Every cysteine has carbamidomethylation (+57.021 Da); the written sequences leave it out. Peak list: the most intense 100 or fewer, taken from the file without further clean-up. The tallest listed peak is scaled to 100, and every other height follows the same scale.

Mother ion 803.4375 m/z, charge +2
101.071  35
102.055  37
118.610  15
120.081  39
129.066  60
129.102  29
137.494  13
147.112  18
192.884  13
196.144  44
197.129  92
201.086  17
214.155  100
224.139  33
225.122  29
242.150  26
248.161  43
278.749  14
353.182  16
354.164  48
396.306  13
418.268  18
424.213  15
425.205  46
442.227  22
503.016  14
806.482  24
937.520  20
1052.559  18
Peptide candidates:
1) QIEALNMGAFLAVTK (secure, 99%)
Molecular formula: C72H120N18O21S; Calculated monoisotopic mass: 1604.8596 Da; Precursor error: +0.5 ppm; Matched intensity: 74%; Cleavages seen: 7 of 14; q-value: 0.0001; Residues the ladder does not order: Q1-I2, E3-A4, L5-N6, G8-L11, A12-V13
Ions assigned:
ion	m/z
a1	101.071
imm(E)	102.055
imm(F)	120.081
internal GA	129.066
y1-H2O	129.102
y1	147.112
internal EA	201.086
a2	214.155
b2-H2O	224.139
b2-NH3	225.122
b2	242.150
y2	248.161
b3-H2O	353.182
b3-NH3	354.164
y4	418.268
b4-H2O	424.213
b4-NH3	425.205
b4	442.227
y8	806.482
y9	937.520

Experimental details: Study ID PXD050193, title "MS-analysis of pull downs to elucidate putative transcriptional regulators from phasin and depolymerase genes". The sample was sourced from Cupriavidus necator H16. Recorded for this sample: strain: Re2058/pCB113 (derived from H16); material: promoter pull-down eluate from crude protein extract; medium: mineral salts medium with canola oil and urea; treatment: promoter DNA pull-down. Protease used: trypsin. The peptides were measured on Q Exactive HF. Fragment m/z values are singly charged equivalents where a charge could be assigned, and as recorded otherwise.